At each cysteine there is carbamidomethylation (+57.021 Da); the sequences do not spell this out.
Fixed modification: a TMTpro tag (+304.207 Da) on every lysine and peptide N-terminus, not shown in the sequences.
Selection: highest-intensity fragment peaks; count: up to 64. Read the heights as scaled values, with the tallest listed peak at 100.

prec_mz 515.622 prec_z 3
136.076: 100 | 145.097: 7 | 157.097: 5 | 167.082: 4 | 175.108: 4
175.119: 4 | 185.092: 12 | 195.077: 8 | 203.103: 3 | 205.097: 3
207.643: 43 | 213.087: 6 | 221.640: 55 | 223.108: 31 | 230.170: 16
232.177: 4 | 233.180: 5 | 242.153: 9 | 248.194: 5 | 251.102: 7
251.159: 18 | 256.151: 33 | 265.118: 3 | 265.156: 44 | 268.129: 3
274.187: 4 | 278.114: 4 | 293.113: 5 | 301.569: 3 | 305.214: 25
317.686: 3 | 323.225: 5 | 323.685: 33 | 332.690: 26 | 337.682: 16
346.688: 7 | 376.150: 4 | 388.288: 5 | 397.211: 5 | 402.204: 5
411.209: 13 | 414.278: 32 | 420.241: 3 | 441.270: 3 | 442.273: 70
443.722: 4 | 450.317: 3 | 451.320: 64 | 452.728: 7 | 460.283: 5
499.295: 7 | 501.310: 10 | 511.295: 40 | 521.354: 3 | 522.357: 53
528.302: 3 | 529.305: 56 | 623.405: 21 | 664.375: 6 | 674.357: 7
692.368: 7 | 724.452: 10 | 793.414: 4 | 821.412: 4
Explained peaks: 451.320 is y1 +K, 522.357 is y2 +A, 623.405 is y3 +T, 724.452 is y4 +T, 442.273 is b1 +H, 221.640 is b1^2, 529.305 is b2 +S, 265.156 is b2^2, 692.368 is b3 +Y, 346.688 is b3^2, 821.412 is b4 +E, 411.209 is b4^2, 511.295 is b2-18, 256.151 is b2-18^2, 674.357 is b3-18, 337.682 is b3-18^2, 402.204 is b4-18^2, 452.728 is b5-18^2, 414.278 is a1, 501.310 is a2, 664.375 is a3, 793.414 is a4, 175.108 is int(TT-28), 185.092 is int(TT-18), 203.103 is int(TT), 223.108 is int(SY-28), 251.102 is int(SY), 265.118 is int(YE-28), 293.113 is int(YE), 136.076 is imm Y, 305.214 is cleaved tag
Peptide call: HSYETTAK
Confidence: 0.99
Chemical formula: C56[13C]14H111N13[15N]4O21 | Bonds covered: 7 of 7 | Protein: Sarcolemmal membrane-associated protein (Slmap, P0C219) | Residues: 250-257 | Species: Rattus norvegicus | Order not shown by the fragments: none

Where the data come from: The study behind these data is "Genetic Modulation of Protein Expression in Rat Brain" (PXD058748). Sample source (organism): Rattus norvegicus. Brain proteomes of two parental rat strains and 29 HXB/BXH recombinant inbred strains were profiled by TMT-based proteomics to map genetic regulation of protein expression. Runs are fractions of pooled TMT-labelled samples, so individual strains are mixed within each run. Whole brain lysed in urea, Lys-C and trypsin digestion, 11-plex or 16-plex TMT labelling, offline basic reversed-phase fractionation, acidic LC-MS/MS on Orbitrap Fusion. Recorded for this sample: material: whole brain. Protease used: trypsin. Data were collected with HCD fragmentation on Orbitrap Fusion.